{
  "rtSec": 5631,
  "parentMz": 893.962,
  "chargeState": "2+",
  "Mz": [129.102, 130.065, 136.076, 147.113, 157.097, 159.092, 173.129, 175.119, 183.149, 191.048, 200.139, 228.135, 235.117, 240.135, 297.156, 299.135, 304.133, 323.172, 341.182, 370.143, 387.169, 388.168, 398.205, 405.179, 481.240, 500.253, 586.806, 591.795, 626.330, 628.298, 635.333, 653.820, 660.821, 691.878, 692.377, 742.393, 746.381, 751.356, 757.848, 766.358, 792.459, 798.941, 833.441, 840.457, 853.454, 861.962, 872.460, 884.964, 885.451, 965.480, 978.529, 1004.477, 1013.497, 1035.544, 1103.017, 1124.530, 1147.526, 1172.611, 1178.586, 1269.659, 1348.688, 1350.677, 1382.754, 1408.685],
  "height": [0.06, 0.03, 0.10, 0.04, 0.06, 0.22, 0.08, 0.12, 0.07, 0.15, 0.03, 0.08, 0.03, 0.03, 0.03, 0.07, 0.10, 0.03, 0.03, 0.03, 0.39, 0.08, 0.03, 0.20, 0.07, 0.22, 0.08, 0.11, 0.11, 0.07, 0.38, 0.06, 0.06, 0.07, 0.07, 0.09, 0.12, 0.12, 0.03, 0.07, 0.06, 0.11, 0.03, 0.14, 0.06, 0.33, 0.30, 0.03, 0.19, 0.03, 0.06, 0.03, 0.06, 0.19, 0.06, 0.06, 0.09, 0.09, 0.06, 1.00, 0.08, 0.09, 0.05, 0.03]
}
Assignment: (carb)-M(ox)LTLPHGADEVYILR, probability 99%
Mods: carbamylation on the N-terminus and oxidation on M1
Formula: C79H127N21O24S
Monoisotopic mass: 1785.9084 Da
Backbone bonds with an ion: 9 of 14
Observed mass: 1785.909 Da
Labelled peaks:
- y1, 175.119
- y6, 792.459
- y8, 978.529
- y9, 1035.544
- y10, 1172.611
- y10^2, 586.806
- y11, 1269.659
- y11^2, 635.333
- y12, 1382.754
- y12^2, 691.878
- y13^2, 742.393
- y14^2, 798.941
- b1, 191.048
- b2, 304.133
- b3, 405.179
- y11-H2O^2, 626.330
- b2-CH4SO, 240.135
- b3-CH4SO, 341.182
- b3-H2O, 387.169
- b4-H2O, 500.253
- precursor-CH4SO^2, 861.962
- precursor-H2O^2, 884.964
- precursor-NH3^2, 885.451
- internal PH, 235.117
- immonium Y, 136.076
- y12^2 iso1, 692.377

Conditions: The biological source of the sample is Homo sapiens. Sample details: strain: U2OS; treatment: untreated; time: 0 h; extract: His10-SUMO-2 conjugate purification (denaturing). Cleaved with trypsin. The method of fragmentation was HCD.